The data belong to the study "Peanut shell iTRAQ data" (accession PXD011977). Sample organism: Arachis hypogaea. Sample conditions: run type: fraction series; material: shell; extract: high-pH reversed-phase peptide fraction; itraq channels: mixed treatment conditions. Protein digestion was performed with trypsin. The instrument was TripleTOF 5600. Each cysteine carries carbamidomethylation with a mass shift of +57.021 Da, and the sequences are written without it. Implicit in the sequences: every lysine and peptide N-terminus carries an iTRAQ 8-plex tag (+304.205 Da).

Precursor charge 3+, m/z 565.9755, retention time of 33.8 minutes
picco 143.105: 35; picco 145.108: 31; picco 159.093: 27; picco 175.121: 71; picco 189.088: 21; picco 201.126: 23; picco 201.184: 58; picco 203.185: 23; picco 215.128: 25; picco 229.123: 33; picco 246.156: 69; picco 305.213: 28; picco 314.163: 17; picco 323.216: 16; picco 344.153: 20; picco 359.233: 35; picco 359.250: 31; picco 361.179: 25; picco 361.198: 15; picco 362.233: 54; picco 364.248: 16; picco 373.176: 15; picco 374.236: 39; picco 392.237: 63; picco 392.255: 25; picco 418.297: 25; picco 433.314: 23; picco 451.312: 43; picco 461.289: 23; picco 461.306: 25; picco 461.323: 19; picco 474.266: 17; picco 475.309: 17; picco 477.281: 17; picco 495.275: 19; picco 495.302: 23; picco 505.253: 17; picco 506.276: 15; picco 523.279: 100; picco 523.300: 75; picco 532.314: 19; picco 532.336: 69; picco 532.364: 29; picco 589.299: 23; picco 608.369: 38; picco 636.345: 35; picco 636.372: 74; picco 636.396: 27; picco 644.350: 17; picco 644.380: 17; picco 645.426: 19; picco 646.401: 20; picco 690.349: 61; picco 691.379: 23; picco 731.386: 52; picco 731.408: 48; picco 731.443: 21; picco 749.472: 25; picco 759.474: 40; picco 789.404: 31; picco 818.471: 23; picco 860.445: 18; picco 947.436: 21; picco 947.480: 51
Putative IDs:
#1 SMLLSESGIDLAR | 99%
Modifications: only the fixed ones | Molecular formula: C65[13C]7H126N19[15N]O24S | Error: -7.8 ppm | Backbone bonds with an ion: 10 of 12 | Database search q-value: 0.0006 | Measured neutral mass: 1694.905 Da
Marked peaks: 175.12 (y1) | 229.12 (y4-NH3^2) | 246.16 (y2) | 305.21 (whole tag) | 364.25 (a1) | 392.24 (b1) | 474.27 (y4) | 523.28 (b2) | 608.37 (a3) | 636.37 (b3) | 644.38 (y6) | 731.41 (y7) | 731.44 (b4-H2O) | 818.47 (b5-H2O) | 860.45 (y8) | 947.48 (y9)